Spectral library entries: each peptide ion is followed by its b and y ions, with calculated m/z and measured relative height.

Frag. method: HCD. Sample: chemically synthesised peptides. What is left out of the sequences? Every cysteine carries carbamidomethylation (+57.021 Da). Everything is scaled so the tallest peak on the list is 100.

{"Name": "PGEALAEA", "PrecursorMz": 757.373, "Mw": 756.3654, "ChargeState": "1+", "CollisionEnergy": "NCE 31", "ions": [[155.081,9,"b2"],[219.098,2,"y2"],[284.124,57,"b3"],[290.135,2,"y3"],[355.161,100,"b4"],[403.219,1,"y4"],[468.245,38,"b5"],[539.282,26,"b6"],[668.325,17,"b7"]]}

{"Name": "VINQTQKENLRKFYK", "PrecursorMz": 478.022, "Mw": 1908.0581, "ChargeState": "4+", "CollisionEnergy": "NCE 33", "ions": [[147.113,44,"y1"],[213.160,20,"b2"],[310.176,15,"y2"],[457.245,11,"y3"],[484.787,7,"y7^2"],[485.609,6,"y11^3"],[528.295,13,"y12^3"],[566.309,90,"y13^3"],[604.004,55,"y14^3"],[613.356,32,"y9^2"],[677.385,27,"y10^2"],[727.909,100,"y11^2"],[741.441,3,"y5"],[791.939,23,"y12^2"],[848.960,37,"y13^2"],[968.568,6,"y7"],[1097.610,7,"y8"],[1225.705,4,"y9"]]}

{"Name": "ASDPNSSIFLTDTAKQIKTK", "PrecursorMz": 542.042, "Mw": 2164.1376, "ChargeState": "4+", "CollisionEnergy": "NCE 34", "ions": [[147.113,23,"y1"],[159.076,25,"b2"],[248.160,43,"y2"],[274.103,10,"b3"],[371.156,8,"b4"],[373.250,2,"y6^2"],[376.255,15,"y3"],[378.556,2,"y10^3"],[408.769,3,"y7^2"],[416.250,1,"y11^3"],[459.293,20,"y8^2"],[465.273,7,"y12^3"],[485.199,7,"b5"],[489.340,9,"y4"],[516.806,20,"y9^2"],[567.330,90,"y10^2"],[572.231,10,"b6"],[617.398,11,"y5"],[623.872,75,"y11^2"],[631.354,20,"y17^3"],[659.263,29,"b7"],[669.697,1,"y18^3"],[697.406,100,"y12^2"],[745.493,9,"y6"],[753.948,18,"y13^2"],[772.347,9,"b8"],[797.464,8,"y14^2"],[816.530,8,"y7"],[840.980,10,"y15^2"],[898.002,7,"y16^2"],[917.578,8,"y8"],[919.416,2,"b9"],[946.528,2,"y17^2"],[1032.605,10,"y9"],[1133.652,15,"y10"],[1246.737,4,"y11"],[1393.805,2,"y12"]]}

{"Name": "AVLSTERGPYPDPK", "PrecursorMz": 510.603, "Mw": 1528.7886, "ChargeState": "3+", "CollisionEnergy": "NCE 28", "ions": [[147.113,4,"y1"],[171.113,32,"b2"],[244.166,100,"y2"],[284.197,4,"b3"],[456.245,4,"y4"],[529.767,1,"y9^2"],[580.291,9,"y10^2"],[623.807,40,"y11^2"],[680.349,94,"y12^2"],[729.883,3,"y13^2"]]}

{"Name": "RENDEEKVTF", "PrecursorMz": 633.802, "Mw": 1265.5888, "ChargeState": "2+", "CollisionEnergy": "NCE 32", "ions": [[166.086,14,"y1"],[267.134,44,"y2"],[286.151,2,"b2"],[366.202,2,"y3"],[400.194,3,"b3"],[451.204,7,"b7^2"],[494.297,4,"y4"],[500.738,77,"b8^2"],[515.221,29,"b4"],[551.262,37,"b9^2"],[623.340,1,"y5"],[644.263,31,"b5"],[773.306,100,"b6"],[901.401,69,"b7"],[1000.469,21,"b8"]]}

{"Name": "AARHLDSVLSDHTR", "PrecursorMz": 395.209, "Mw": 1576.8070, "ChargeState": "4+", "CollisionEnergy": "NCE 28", "ions": [[175.119,14,"y1"],[207.116,43,"y3^2"],[218.624,29,"b4^2"],[264.630,9,"y4^2"],[275.166,17,"b5^2"],[276.167,49,"y2"],[299.183,26,"b3"],[308.146,20,"y5^2"],[332.680,69,"b6^2"],[364.688,46,"y6^2"],[376.196,49,"b7^2"],[413.226,49,"y3"],[414.222,23,"y7^2"],[425.730,29,"b8^2"],[427.218,3,"y11^3"],[436.242,100,"b4"],[457.738,23,"y8^2"],[479.252,6,"y12^3"],[482.272,9,"b9^2"],[502.931,9,"y13^3"],[515.252,26,"y9^2"],[525.788,3,"b10^2"],[528.253,29,"y4"],[549.326,6,"b5"],[571.794,3,"y10^2"],[583.302,11,"b11^2"],[615.284,91,"y5"],[664.353,9,"b6"],[728.369,66,"y6"],[751.385,11,"b7"],[827.437,6,"y7"],[850.453,14,"b8"]]}

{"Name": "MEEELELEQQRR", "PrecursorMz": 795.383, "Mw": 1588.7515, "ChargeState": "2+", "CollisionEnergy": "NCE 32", "ions": [[175.119,56,"y1"],[261.090,54,"b2"],[390.133,31,"b3"],[415.236,39,"y6^2"],[479.757,7,"y7^2"],[519.176,29,"b4"],[536.299,56,"y8^2"],[587.337,25,"y4"],[600.820,46,"y9^2"],[632.260,16,"b5"],[665.341,100,"y10^2"],[729.863,8,"y11^2"],[761.302,13,"b6"],[829.464,22,"y6"],[874.386,4,"b7"],[958.506,6,"y7"],[1071.591,5,"y8"],[1415.647,19,"b11"]]}

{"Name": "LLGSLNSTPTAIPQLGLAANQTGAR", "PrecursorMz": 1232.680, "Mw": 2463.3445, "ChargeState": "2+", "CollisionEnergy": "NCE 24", "ions": [[175.119,2,"y1"],[303.178,2,"y3"],[404.225,3,"y4"],[598.356,4,"b6"],[646.327,5,"y6"],[717.364,5,"y7"],[786.436,9,"b8"],[788.401,5,"y8"],[839.965,2,"y17^2"],[890.489,2,"y18^2"],[901.485,3,"y9"],[958.506,12,"y10"],[984.536,2,"b10"],[1055.573,7,"b11"],[1119.595,4,"y23^2"],[1168.657,28,"b12"],[1296.702,100,"y13"],[1393.769,2,"b14"],[1409.786,12,"y14"],[1480.823,4,"y15"],[1678.923,30,"y17"],[1779.971,4,"y18"],[1867.003,3,"y19"],[1981.046,2,"y20"]]}

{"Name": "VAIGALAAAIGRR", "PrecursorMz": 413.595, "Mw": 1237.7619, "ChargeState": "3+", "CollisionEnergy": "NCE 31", "ions": [[171.113,22,"b2"],[175.119,14,"y1"],[322.204,2,"y6^2"],[357.722,6,"y7^2"],[388.242,3,"y3"],[414.264,10,"y8^2"],[449.783,13,"y9^2"],[478.293,100,"y10^2"],[501.326,3,"y4"],[534.835,89,"y11^2"],[570.354,58,"y12^2"],[572.363,4,"y5"],[643.400,5,"y6"],[714.437,5,"y7"],[955.580,1,"y10"]]}

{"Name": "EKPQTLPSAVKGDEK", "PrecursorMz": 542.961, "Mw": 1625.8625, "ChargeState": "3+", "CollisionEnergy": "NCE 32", "ions": [[147.113,12,"y1"],[258.145,49,"b2"],[276.155,49,"y2"],[288.653,3,"y5^2"],[338.187,4,"y6^2"],[355.198,7,"b3"],[373.706,2,"y7^2"],[448.204,21,"y4"],[465.748,37,"y9^2"],[522.290,3,"y10^2"],[572.814,6,"y11^2"],[576.299,24,"y5"],[584.304,8,"b5"],[618.851,1,"b12^2"],[636.843,9,"y12^2"],[675.367,9,"y6"],[676.364,32,"b13^2"],[685.370,100,"y13^2"],[697.388,7,"b6"],[740.886,2,"b14^2"],[746.404,9,"y7"],[794.441,3,"b7"],[833.436,12,"y8"],[930.489,79,"y9"],[952.510,4,"b9"],[1043.573,9,"y10"],[1051.578,2,"b10"],[1144.621,22,"y11"]]}